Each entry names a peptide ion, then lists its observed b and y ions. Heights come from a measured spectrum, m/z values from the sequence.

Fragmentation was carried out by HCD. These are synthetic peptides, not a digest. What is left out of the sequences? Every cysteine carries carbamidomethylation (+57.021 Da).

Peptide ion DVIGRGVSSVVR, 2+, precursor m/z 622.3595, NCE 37
175.119   100 = y1
215.103   34 = b2
274.187   5 = y2
328.187   5 = b3
373.256   2 = y3
385.208   2 = b4
430.259   4 = y8²⁺
458.770   5 = y9²⁺
460.288   5 = y4
515.312   10 = y10²⁺
541.309   9 = b5
547.320   21 = y5
564.846   98 = y11²⁺
598.331   5 = b6
646.388   7 = y6
697.399   4 = b7
703.410   52 = y7
784.431   6 = b8
871.463   32 = b9
916.532   3 = y9
970.532   36 = b10
1069.600   18 = b11

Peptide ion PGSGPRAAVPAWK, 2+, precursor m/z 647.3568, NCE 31
147.113   38 = y1
242.114   1 = b3
333.192   47 = y2
397.219   8 = b9²⁺
404.229   3 = y3
445.746   14 = b10²⁺
481.264   15 = b11²⁺
501.282   47 = y4
570.320   2 = y11²⁺
574.304   11 = b12²⁺
598.830   4 = y12²⁺
600.350   2 = y5
694.363   5 = b8
793.432   83 = b9
890.484   2 = b10
961.521   100 = b11
1147.601   38 = b12

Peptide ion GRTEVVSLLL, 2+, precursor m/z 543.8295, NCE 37
132.102   17 = y1
214.130   2 = b2
245.186   25 = y2
315.178   1 = b3
365.198   5 = b7²⁺
444.220   17 = b4
543.289   23 = b5
544.370   2 = y5
642.357   21 = b6
729.389   100 = b7
842.473   94 = b8
955.557   13 = b9

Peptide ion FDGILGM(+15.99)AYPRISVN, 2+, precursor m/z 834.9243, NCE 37
133.061   7 = y1
232.129   2 = y2
263.103   48 = b2
320.124   100 = b3
433.208   9 = b4
460.253   2 = y8²⁺
588.346   3 = y5
685.399   33 = y6
848.462   12 = y7
919.500   16 = y8
1066.535   2 = y9
1123.556   12 = y10
1236.641   6 = y11

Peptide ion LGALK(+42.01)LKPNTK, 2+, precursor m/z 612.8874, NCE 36
147.113   14 = y1
171.113   42 = b2
242.150   57 = b3
248.160   19 = y2
355.234   23 = b4
362.203   7 = y3
435.774   21 = y7²⁺
459.256   100 = y4
492.316   29 = y8²⁺
525.340   20 = b5
527.835   11 = y9²⁺
556.345   21 = y10²⁺
587.351   37 = y5
638.424   4 = b6
700.435   46 = y6
766.519   1 = b7
870.541   42 = y7
983.625   13 = y8
1054.662   3 = y9
1111.683   8 = y10

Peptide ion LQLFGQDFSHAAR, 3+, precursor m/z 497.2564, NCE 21
242.150   67 = b2
317.193   2 = y3
344.680   2 = y6²⁺
355.234   12 = b3
402.193   1 = y7²⁺
466.223   2 = y8²⁺
494.733   29 = y9²⁺
502.302   1 = b4
541.284   2 = y5
568.268   47 = y10²⁺
624.810   100 = y11²⁺
688.353   1 = y6
688.839   4 = y12²⁺
803.379   2 = y7
988.460   2 = y9

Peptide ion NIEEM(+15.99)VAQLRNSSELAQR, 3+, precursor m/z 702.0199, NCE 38
175.119   100 = y1
228.134   57 = b2
303.178   12 = y2
357.177   32 = b3
374.215   12 = y3
486.219   5 = b4
487.299   39 = y4
530.778   16 = y9²⁺
587.320   21 = y10²⁺
616.341   14 = y5
651.350   48 = y11²⁺
686.868   91 = y12²⁺
703.373   18 = y6
736.402   73 = y13²⁺
790.405   18 = y7
809.920   12 = y14²⁺
865.923   5 = b15²⁺
874.441   18 = y15²⁺
904.448   34 = y8
938.963   21 = y16²⁺
995.505   5 = y17²⁺
1044.503   7 = b9

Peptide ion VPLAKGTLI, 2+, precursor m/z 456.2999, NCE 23
132.102   5 = y1
197.128   7 = b2
310.213   1 = b3
390.753   3 = b8²⁺
406.766   100 = y8²⁺
531.350   2 = y5
602.387   6 = y6
715.471   15 = y7
780.498   4 = b8
812.524   10 = y8